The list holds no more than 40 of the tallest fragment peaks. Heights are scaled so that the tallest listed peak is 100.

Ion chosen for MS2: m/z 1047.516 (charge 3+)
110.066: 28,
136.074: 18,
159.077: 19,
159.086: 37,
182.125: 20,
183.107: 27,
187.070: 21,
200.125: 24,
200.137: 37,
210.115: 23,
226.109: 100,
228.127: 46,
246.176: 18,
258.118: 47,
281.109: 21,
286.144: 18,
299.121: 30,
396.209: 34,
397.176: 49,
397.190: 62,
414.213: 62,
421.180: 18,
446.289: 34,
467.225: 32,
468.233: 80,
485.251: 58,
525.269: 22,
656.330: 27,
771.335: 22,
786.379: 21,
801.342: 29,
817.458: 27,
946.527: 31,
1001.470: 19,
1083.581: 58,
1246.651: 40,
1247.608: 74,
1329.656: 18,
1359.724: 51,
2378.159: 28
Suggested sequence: QVWAYPQIGEMDSYLLYHEELESLVK
Certainty: good
PTMs: none | Formula: C145H214N32O44S | Explained intensity: 56% | Precursor neutral mass: 3139.526 Da | Order not shown by the fragments: Q1-V2, Y5-L15, E20-E22, S23-L24, V25-K26
What each peak is:
Imm-Y 136.074
int GE-28 159.077
int GE 187.070
a2 200.137
b2 228.127
y2 246.176
b3-18 396.209
b3-17 397.190
b3 414.213
int WAY 421.180
y4 446.289
b4-18 467.225
b4-17 468.233
b4 485.251
int PQIGE 525.269
y7 817.458
y8 946.527
y9 1083.581
y10 1246.651
y11 1359.724
y20-18 2378.159

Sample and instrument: The sample: organism: Helicobacter pylori. The digesting enzyme was trypsin.